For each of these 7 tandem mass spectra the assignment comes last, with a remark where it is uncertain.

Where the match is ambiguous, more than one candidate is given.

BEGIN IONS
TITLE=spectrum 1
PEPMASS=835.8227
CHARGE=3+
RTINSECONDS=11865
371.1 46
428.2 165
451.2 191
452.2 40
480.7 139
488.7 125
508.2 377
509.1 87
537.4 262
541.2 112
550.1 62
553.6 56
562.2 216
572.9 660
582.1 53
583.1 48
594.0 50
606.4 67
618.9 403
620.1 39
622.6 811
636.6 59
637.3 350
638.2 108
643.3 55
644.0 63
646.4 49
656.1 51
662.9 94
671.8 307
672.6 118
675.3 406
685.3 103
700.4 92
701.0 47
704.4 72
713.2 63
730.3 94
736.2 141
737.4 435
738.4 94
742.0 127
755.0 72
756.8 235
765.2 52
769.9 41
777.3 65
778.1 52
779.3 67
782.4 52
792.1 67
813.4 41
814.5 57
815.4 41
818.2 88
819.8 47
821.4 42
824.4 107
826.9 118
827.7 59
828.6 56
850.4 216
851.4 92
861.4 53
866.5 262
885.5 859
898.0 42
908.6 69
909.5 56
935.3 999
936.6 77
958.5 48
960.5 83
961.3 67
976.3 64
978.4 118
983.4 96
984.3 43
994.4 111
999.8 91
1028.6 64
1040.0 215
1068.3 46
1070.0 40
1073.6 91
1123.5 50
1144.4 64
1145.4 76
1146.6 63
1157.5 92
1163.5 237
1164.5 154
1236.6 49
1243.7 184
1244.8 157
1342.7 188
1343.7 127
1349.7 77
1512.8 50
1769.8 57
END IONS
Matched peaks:
451.2 → y1
508.2 → y2
637.3 → y3
736.2 → y4
850.4 → y5
978.4 → y6
1163.5 → y8
646.4 → b3
861.4 → b5
960.5 → b6
1073.6 → b7
537.4 → b7^2
572.9 → b8^2
1243.7 → b9
622.6 → b9^2
1342.7 → b10
671.8 → b10^2
700.4 → b11^2
1769.8 → b14
885.5 → b14^2
935.3 → b15^2
999.8 → b16^2
662.9 → b10-18^2
480.7 → b6^2 or y6-18^2
452.2 → y1 isotope
509.1 → y2 isotope
638.2 → y3 isotope
851.4 → y5 isotope
1164.5 → y8 isotope
1244.8 → b9 isotope
1343.7 → b10 isotope
Match: (+304.21)-IN(+0.98)ISQVIAVVGQQNVEGK(+304.21)
Match confidence: 0.70
Alternatives: (+304.21)-INISQ(+0.98)VIAVVGQQNVEGK(+304.21) (confidence 0.25)

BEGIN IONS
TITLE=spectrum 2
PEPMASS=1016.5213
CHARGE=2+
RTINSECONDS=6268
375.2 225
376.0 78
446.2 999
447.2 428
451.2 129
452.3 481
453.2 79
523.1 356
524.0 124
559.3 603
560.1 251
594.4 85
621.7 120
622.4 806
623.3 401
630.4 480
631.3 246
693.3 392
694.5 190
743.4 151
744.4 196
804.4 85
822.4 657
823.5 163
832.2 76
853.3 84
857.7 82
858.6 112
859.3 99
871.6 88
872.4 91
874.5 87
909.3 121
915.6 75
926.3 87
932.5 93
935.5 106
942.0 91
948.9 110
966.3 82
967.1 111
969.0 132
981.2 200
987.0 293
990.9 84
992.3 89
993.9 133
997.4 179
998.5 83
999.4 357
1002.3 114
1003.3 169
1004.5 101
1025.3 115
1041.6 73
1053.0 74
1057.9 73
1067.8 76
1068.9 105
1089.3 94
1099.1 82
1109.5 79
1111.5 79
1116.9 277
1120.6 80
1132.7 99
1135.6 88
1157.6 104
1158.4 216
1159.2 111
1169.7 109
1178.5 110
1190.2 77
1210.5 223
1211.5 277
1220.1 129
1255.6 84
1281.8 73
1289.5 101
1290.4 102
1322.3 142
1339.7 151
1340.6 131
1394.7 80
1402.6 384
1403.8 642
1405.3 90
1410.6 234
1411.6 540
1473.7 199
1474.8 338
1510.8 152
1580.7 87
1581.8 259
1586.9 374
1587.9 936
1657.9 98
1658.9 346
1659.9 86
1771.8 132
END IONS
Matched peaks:
375.2 → y3
446.2 → y4
559.3 → y5
630.4 → y6
743.4 → y7
1210.5 → y11
1339.7 → y12
1410.6 → y13
1580.7 → y15
452.3 → b1
523.1 → b2
622.4 → b3
693.3 → b4
822.4 → b5
909.3 → b6
1289.5 → b9
1402.6 → b10
1473.7 → b11
1586.9 → b12
1657.9 → b13
804.4 → b5-18
594.4 → a3
376.0 → y3 isotope
453.2 → b1 isotope
524.0 → b2 isotope
560.1 → y5 isotope
623.3 → b3 isotope
631.3 → y6 isotope
694.5 → b4 isotope
823.5 → b5 isotope
1290.4 → b9 isotope
1340.6 → y12 isotope
Match: [+304.2071]-FAVAESDC[+47.9847]NLAIALSR
Match confidence: 0.40

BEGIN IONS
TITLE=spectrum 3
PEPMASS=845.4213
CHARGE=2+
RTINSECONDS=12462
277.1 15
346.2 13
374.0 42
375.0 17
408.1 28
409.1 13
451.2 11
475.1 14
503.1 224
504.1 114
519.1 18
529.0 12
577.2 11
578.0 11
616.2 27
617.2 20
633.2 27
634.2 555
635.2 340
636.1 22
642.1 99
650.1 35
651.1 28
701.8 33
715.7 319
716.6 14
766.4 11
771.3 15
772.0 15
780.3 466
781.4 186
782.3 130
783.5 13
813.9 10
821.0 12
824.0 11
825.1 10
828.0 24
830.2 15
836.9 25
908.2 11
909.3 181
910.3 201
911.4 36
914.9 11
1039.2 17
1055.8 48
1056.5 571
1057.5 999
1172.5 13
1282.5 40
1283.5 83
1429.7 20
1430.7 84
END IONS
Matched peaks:
408.1 → y3
634.2 → y5
910.3 → y7
1057.5 → y8
633.2 → b3
780.3 → b4
909.3 → b5
1056.5 → b6
1282.5 → b8
1429.7 → b9
911.4 → y7 isotope
Match: (+304.21)-DVNFEFPEFQ(+0.98)L
Match confidence: 0.75
Alternatives: (+304.21)-DVN(+0.98)FEFPEFQL (confidence 0.05)

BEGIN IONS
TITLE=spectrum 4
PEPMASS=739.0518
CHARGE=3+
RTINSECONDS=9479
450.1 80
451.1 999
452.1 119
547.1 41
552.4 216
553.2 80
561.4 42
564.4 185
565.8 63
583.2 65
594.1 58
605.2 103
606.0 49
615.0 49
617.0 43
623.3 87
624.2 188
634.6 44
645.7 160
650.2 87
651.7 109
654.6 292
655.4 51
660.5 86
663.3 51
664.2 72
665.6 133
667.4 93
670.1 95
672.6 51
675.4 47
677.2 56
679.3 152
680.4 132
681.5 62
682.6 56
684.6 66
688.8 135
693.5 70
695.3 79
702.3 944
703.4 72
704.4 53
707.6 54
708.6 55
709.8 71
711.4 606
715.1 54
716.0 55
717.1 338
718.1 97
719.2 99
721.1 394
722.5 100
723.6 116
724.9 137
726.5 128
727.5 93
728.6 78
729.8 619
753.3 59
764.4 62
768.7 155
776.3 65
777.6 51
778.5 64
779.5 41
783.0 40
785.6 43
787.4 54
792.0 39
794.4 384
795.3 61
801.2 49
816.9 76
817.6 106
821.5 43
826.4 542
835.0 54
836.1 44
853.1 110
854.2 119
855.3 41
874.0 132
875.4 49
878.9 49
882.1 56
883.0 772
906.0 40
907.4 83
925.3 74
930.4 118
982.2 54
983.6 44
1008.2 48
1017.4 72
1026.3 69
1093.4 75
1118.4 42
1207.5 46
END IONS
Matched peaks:
451.1 → y1
564.4 → y2
679.3 → y3
794.4 → y4
907.4 → y5
724.9 → y9^2
816.9 → y11^2
583.2 → b2
670.1 → b3
930.4 → b5
1093.4 → b6
1207.5 → b7
654.6 → b8^2
711.4 → b9^2
768.7 → b10^2
826.4 → b11^2
883.0 → b12^2
776.3 → y4-18
645.7 → b8-18^2
702.3 → b9-18^2
874.0 → b12-18^2
452.1 → y1 isotope
795.3 → y4 isotope
Match: (+304.21)-N(+0.98)YSPYYNTIDDLK(+304.21)
Match confidence: 0.98

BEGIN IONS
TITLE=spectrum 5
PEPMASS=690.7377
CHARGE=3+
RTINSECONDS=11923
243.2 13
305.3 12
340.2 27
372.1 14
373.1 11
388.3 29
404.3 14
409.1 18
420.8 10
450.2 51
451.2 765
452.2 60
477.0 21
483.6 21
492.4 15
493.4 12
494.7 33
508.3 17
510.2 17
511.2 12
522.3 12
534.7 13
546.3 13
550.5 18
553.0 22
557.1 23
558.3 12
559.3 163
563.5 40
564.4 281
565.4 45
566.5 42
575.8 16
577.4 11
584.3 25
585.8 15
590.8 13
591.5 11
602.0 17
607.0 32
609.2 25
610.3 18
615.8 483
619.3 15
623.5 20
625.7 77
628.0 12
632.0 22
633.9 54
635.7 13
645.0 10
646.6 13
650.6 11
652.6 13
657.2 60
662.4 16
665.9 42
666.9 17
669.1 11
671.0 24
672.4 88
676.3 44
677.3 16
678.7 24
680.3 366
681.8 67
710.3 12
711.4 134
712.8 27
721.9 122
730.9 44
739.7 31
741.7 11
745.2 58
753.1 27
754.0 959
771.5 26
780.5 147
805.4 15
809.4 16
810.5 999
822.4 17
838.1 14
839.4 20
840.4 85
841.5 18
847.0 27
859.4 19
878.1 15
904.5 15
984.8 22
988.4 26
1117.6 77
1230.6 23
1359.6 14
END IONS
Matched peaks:
451.2 → y1
564.4 → y2
711.4 → y3
840.4 → y4
988.4 → b6
494.7 → b6^2
1117.6 → b7
559.3 → b7^2
1230.6 → b8
615.8 → b8^2
680.3 → b9^2
754.0 → b10^2
810.5 → b11^2
452.2 → y1 isotope
565.4 → y2 isotope
841.5 → y4 isotope
Match: (+304.21)-VDLLNQ(+0.98)EIEFLK(+304.21)
Match confidence: 0.90
Alternatives: (+304.21)-VDLLN(+0.98)QEIEFLK(+304.21) (confidence 0.10)

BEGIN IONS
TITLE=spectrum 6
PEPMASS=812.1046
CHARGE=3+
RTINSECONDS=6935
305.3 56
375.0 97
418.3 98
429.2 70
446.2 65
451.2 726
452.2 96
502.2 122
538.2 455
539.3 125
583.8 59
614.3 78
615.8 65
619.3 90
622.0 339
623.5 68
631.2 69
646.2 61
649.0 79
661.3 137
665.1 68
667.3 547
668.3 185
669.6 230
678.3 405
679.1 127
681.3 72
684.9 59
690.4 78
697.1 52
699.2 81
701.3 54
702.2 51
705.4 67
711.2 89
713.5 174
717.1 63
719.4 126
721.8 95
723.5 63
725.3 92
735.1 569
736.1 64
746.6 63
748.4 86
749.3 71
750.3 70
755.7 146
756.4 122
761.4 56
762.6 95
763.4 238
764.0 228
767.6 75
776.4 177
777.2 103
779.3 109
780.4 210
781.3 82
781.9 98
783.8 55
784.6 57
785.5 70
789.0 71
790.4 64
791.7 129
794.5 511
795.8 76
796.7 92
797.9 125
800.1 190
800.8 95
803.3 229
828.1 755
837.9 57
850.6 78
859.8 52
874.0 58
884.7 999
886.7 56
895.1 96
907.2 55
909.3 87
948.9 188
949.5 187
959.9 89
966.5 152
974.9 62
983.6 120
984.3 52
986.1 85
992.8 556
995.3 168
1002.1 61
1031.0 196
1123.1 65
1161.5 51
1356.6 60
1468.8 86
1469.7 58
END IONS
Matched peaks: none made
Match: not identified

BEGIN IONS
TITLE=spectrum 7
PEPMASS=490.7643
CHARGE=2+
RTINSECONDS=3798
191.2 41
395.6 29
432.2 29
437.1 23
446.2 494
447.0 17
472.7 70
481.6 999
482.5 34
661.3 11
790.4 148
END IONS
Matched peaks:
191.2 → y2
661.3 → b4
790.4 → b5
481.6 → prec-18^2
Match: (+304.21)-AVDAETA
Match confidence: 0.70

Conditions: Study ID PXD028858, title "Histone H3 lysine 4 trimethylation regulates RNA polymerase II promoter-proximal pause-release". Species sampled: Mus musculus. Cell lysates immunoprecipitated with anti-RNAPII (8WG16) or IgG, on-bead trypsin/LysC digestion, TMTpro labelling, pooled, high-pH reversed-phase fractionation into 4 fractions plus unfractionated; nanoAcquity LC on Orbitrap Fusion Lumos. Sample details: strain: E14 embryonic stem cells, DPY30-mAID; material: cells; extract: immunoprecipitate; mixed conditions: vehicle (DMSO) 0 h and auxin 8 h; anti-RNA polymerase II and IgG control pull-downs. The digestion used trypsin. Precursors were fragmented using CID; instrument: Orbitrap Fusion Lumos. Fragment masses are of low resolution, good to about 0.5 m/z.